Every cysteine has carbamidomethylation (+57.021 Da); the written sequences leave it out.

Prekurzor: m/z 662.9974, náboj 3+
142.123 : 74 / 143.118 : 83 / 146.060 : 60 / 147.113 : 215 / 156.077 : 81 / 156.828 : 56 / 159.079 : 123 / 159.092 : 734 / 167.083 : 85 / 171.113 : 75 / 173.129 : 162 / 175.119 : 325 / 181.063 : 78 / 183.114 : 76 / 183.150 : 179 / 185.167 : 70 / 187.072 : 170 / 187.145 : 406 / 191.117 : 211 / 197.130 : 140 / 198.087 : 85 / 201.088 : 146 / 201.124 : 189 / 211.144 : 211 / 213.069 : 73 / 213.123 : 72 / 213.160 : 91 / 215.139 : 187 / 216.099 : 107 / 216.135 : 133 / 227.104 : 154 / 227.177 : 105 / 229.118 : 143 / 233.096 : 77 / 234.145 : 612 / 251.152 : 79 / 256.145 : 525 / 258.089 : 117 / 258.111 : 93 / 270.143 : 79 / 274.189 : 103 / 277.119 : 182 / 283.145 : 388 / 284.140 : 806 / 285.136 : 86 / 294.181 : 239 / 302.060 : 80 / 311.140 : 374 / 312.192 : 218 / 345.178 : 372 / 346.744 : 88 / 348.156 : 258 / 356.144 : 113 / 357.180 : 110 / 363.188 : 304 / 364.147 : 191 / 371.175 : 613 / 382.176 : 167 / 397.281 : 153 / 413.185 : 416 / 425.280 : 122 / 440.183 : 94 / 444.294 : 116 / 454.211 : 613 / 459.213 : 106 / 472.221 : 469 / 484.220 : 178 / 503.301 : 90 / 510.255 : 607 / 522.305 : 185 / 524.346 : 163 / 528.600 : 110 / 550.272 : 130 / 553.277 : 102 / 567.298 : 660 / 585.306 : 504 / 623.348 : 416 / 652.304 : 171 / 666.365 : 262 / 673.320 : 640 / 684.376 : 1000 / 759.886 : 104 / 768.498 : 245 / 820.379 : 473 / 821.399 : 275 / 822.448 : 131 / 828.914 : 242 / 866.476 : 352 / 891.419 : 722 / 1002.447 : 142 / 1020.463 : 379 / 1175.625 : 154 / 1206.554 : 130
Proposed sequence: CPITIVPWEAFYFESK
Confidence: very strong, 99%
Mods: only the fixed ones | Precursor error: +5.4 ppm | Intensity explained: 70% | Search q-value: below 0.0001 | Precursor neutral mass: 1985.970 Da | Residues the ladder does not order: C1-P2
Assignments: y1 at 147.113, Imm-W at 159.092, int PI-28 at 183.150, int IV-28 at 185.167, int IT-28 at 187.145, int VP at 197.130, int EA at 201.088, int PI at 211.144, int IV at 213.160, int IT at 215.139, y2-18 at 216.135, y2 at 234.145, int PW-28 at 256.145, b2 at 258.089, int FE at 277.119, int FY-28 at 283.145, int PW at 284.140, int PIT-18 at 294.181, int FY at 311.140, int PIT at 312.192, y3-18 at 345.178, int EAF at 348.156, y3 at 363.188, b3 at 371.175, int AFY at 382.176, int PWE at 413.185, int YFE at 440.183, b4-18 at 454.211, b4 at 472.221, int PWEA at 484.220, y4 at 510.255, int PITIV at 524.346, b5-18 at 567.298, b5 at 585.306, y10^2+ at 652.304, b6-18 at 666.365, y5 at 673.320, b6 at 684.376, y6 at 820.379, y7 at 891.419, y8-18 at 1002.447, y8 at 1020.463, y9 at 1206.554

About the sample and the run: The enzyme used for digestion was trypsin. The fragments were produced by HCD.